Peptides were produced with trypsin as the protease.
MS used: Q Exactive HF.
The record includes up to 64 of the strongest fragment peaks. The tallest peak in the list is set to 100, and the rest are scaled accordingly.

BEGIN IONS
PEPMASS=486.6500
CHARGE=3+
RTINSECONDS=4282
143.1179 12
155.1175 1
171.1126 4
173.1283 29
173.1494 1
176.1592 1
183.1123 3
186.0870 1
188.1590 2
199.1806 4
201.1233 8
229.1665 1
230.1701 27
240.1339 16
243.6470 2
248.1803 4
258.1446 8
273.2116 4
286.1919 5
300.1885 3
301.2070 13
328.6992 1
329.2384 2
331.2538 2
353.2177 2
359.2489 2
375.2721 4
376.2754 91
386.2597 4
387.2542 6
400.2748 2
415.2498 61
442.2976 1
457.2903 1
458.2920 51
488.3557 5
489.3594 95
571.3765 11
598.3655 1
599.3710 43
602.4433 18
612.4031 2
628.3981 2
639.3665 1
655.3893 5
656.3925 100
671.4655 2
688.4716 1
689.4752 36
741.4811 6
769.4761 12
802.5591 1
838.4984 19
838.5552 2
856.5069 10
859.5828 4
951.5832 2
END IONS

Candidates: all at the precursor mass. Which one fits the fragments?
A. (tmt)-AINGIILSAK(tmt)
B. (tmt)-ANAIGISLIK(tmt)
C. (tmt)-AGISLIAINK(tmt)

B
Number of matched b and y ions: 2 for A, 12 for B and 2 for C.

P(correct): 0.99
Fragment matches: 143.1179 [IG-CO internal]; 171.1126 [IG internal]; 173.1283 [IS-CO internal]; 183.1123 [IS-H2O internal]; 186.0870 [NA internal]; 201.1233 [IS internal]; 230.1701 [tag ion]; 240.1339 [GIS-H2O internal]; 258.1446 [GIS internal]; 273.2116 [a1]; 301.2070 [b1]; 359.2489 [y1-NH3]; 376.2754 [y1]; 387.2542 [a2]; 415.2498 [b2]; 458.2920 [a3]; 489.3594 [y2]; 571.3765 [a4]; 599.3710 [b4]; 602.4433 [y3]; 628.3981 [a5]; 639.3665 [b5-NH3]; 656.3925 [b5]; 671.4655 [y4-H2O]; 689.4752 [y4]; 741.4811 [a6]; 769.4761 [b6]; 802.5591 [y5]; 838.4984 [b7-H2O]; 856.5069 [b7]; 859.5828 [y6]; 951.5832 [b8-H2O]